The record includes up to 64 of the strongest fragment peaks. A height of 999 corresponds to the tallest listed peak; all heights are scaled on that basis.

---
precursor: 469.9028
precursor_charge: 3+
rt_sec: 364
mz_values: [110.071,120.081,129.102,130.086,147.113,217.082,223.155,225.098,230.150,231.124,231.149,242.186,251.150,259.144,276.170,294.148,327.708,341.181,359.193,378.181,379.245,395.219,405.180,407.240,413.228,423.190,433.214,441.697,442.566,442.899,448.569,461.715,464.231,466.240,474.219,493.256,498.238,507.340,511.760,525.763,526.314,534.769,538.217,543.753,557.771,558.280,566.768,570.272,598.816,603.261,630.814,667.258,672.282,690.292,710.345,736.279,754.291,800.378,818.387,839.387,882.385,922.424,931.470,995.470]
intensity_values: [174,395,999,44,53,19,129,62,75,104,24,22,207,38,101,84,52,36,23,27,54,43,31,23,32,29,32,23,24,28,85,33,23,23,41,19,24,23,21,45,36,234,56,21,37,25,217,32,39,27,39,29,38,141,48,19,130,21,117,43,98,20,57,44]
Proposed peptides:
- FKHLKSEDEM[Oxidation]K	very high
Modified residues: oxidation on M10 | Calculated monoisotopic mass: 1406.6864 Da | Precursor error: +0.1 ppm | Explained intensity: 78% | Bonds covered: 10 of 10 | Species: Homo sapiens | Observed mass: 1406.687 Da | Residues whose order the peaks leave open: none
Explained peaks: 147.113 -> y1 | 294.148 -> y2 | 423.190 -> y3 | 538.217 -> y4 | 667.258 -> y5 | 754.291 -> y6 | 882.385 -> y7 | 441.697 -> y7(2+) | 995.470 -> y8 | 498.238 -> y8(2+) | 566.768 -> y9(2+) | 378.181 -> y9(3+) | 630.814 -> y10(2+) | 276.170 -> b2 | 413.228 -> b3 | 526.314 -> b4 | 327.708 -> b5(2+) | 493.256 -> b8(2+) | 129.102 -> y1-H2O | 130.086 -> y1-NH3 | 230.150 -> y2-CH4SO | 359.193 -> y3-CH4SO | 405.180 -> y3-H2O | 474.219 -> y4-CH4SO | 603.261 -> y5-CH4SO | 690.292 -> y6-CH4SO | 736.279 -> y6-H2O | 818.387 -> y7-CH4SO | 931.470 -> y8-CH4SO | 466.240 -> y8-CH4SO(2+) | 534.769 -> y9-CH4SO(2+) | 598.816 -> y10-CH4SO(2+) | 259.144 -> b2-NH3 | 395.219 -> b3-H2O | 448.569 -> precursor-CH4SO(3+) | 464.231 -> precursor-NH3(3+) | 379.245 -> internal-KHL | 507.340 -> internal-KHLK | 110.071 -> immonium H | 120.081 -> immonium F

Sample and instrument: Organism of origin: Homo sapiens. Sample conditions: material: right atrium biopsy; clinical group: mitral valve regurgitation; fraction: 11. Protein digestion was performed with trypsin. The peptide ions were fragmented by HCD; the mass spectrometer was Q Exactive.